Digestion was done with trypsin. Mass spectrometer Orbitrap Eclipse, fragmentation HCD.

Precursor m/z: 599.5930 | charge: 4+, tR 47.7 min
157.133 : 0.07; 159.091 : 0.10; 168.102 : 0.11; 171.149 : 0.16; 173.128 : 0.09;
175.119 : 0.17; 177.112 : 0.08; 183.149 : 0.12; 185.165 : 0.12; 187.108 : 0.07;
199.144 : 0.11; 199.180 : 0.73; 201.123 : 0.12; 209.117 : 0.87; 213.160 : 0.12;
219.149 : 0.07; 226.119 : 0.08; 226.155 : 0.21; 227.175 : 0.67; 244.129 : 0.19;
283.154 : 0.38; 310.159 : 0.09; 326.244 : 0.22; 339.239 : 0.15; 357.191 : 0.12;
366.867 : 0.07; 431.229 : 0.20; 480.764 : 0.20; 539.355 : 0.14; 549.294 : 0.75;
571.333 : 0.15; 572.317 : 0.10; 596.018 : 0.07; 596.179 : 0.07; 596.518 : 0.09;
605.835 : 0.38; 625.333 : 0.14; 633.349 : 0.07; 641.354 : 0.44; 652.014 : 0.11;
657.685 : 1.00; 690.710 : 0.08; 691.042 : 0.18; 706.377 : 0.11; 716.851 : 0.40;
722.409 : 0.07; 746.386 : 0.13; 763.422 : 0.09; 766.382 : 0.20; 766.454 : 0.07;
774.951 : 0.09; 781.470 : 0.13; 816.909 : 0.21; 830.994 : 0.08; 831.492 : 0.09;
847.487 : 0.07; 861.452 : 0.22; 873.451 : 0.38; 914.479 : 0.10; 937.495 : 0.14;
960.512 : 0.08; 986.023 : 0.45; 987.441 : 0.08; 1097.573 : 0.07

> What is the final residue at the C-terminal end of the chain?
Arginine, R.

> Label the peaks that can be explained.
y1 = 175.119 | y7 = 861.452 | y7(2+) = 431.229 | y8 = 960.512 | y8(2+) = 480.764 | y9 = 1097.573 | y9(2+) = 549.294 | y10(2+) = 605.835 | y11(2+) = 641.354 | y12(2+) = 716.851 | y13(2+) = 766.382 | y14(2+) = 816.909 | y15(2+) = 873.451 | y16(2+) = 937.495 | y16(3+) = 625.333 | y17(2+) = 986.023 | y17(3+) = 657.685 | y18(3+) = 690.710 | b2 = 227.175 | b3 = 326.244 | a2 = 199.180 | internal VV-28 = 171.149 | internal TV-28 = 173.128 | internal LV-28 = 185.165 | internal VV = 199.144 | internal TV = 201.123 | internal LV = 213.160 | internal PK = 226.155 | internal PKL = 339.239 | internal ARE = 357.191 | internal PKLTV = 539.355 | y18(3+)+i = 691.042

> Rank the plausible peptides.
LLVVPKLTVC(triox)ALHVTQTARER (0.90)